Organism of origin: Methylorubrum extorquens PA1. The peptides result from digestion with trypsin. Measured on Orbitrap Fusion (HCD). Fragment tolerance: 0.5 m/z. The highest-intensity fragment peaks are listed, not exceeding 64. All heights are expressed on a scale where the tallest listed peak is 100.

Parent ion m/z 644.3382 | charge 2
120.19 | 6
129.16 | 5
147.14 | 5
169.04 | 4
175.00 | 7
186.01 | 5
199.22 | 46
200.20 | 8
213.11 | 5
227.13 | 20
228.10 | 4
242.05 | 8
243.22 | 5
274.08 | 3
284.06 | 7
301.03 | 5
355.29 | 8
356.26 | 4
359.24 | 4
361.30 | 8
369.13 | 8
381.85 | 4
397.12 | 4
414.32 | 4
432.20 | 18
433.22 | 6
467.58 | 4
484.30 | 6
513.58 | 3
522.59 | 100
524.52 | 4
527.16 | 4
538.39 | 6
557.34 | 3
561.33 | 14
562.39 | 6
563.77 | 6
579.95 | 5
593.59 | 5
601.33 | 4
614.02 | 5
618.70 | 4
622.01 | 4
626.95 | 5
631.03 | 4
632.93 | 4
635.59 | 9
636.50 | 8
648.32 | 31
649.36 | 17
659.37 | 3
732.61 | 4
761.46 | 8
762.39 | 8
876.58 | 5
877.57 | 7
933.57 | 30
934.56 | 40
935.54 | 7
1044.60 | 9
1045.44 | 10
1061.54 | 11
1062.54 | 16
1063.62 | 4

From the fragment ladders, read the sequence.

The precursor has m/z 644.3382 and charge 2+, which gives a neutral mass of 1286.662 Da.

From a start of water plus a proton (19.018), the y ions read from the C-terminal end:
y2 361.30: +342.28 = a gap that fits R + W (order open)
y3 432.20: +70.90 = A
y4 561.33: +129.13 = E
y5 648.32: +86.99 = S
y6 761.46: +113.14 = L/I
y7 876.58: +115.12 = D
y8 933.57: +56.99 = G
y9 1061.54: +127.97 = K/Q
From: last y ion; to: whole peptide (MH+); difference: 226.13 = a gap that fits E + P, or L/I + L/I (order open)

Take a proton (1.007) as the start and read the b series from the N-terminus:
b2 227.13: +226.12 = a gap that fits E + P, or L/I + L/I (order open)
b3 355.29: +128.16 = K/Q

Reading, N- to C-terminus: (226.12 Da)(K/Q)GDLSEA(342.28 Da) (unresolved stretches are given as masses). Each L may be isoleucine.

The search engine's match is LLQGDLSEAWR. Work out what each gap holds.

The gap of 226.12 is LL, calculated 226.168.
The gap of 342.28 is WR, calculated 342.180.
Peptide mass: 1286.662 Da (calculated).

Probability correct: 99%
Interpreted peaks: a(2)+ at 199.22 | b(2)+ at 227.13 | b(3)+ at 355.29 | y(2)+ at 361.30 | y(3)-H2O+ at 414.32 | y(3)+ at 432.20 | y(3)+ isotope at 433.22 | y(9)-H2O++ at 522.59 | y(4)+ at 561.33 | y(4)+ isotope at 562.39 | precursor-H2O++ at 635.59 | y(5)+ at 648.32 | y(5)+ isotope at 649.36 | y(6)+ at 761.46 | y(7)+ at 876.58 | y(8)+ at 933.57 | y(9)-NH3+ at 1044.60 | y(9)+ at 1061.54